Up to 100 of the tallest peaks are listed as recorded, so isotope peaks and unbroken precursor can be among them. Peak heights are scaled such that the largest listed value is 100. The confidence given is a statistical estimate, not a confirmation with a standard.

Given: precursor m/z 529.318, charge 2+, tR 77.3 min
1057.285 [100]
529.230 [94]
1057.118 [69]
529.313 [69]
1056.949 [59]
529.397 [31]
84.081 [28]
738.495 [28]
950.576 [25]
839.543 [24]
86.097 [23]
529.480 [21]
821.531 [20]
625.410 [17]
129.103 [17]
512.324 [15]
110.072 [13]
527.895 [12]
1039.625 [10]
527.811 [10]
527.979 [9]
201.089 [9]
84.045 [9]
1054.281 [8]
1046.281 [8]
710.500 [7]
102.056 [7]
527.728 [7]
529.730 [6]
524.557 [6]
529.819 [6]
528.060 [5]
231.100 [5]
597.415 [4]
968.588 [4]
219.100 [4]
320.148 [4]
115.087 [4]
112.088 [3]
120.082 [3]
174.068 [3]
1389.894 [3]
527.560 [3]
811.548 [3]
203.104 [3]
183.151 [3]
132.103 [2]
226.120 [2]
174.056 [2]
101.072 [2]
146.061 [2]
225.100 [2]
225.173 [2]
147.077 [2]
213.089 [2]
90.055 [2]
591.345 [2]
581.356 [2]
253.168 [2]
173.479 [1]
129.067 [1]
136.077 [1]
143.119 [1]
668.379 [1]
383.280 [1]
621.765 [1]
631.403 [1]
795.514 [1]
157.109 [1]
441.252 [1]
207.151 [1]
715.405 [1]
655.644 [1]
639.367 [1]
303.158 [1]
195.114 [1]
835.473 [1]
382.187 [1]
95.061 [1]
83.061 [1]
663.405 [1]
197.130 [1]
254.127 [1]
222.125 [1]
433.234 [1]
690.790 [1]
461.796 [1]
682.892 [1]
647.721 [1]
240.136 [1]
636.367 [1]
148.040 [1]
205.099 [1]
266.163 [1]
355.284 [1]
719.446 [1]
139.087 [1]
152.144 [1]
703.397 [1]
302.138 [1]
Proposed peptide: RIIELLTEA - 99%
Modified residues: none
Chemical formula: C47H84N12O15
Bonds covered: 6 of 8
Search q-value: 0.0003
Protein: Amyloid-beta A4 precursor protein-binding family A member 3 (APBA3, O96018)
Position in protein: 541-549
Precursor neutral mass: 1056.621 Da
Peak annotations: y(1) (90.055) | y(2) (219.100) | y(3) (320.148) | y(4) (433.234) | b(3) (383.280) | b(4) (512.324) | b(5) (625.410) | b(6) (738.495) | b(7) (839.543) | b(8) (968.588) | y(2)-H2O (201.089) | y(3)-H2O (302.138) | b(2)-NH3 (253.168) | b(7)-H2O (821.531) | b(8)-H2O (950.576) | a(3) (355.284) | a(5) (597.415) | a(6) (710.500) | a(7) (811.548) | immonium E-H2O (84.045) | immonium L/I (86.097) | immonium E (102.056) | immonium R-NH3 (112.088)

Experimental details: Organism: Homo sapiens. Experimental condition: run type: fraction series; strain: SK-N-MC expressing HLA-A*02:01; material: cells; health: Ewing sarcoma; treatment: untreated; extract: HLA class I peptides (bb7.2 immunoprecipitation); fraction: 6. Which protease was used? None; the peptides were measured undigested. Spectra from Orbitrap Fusion.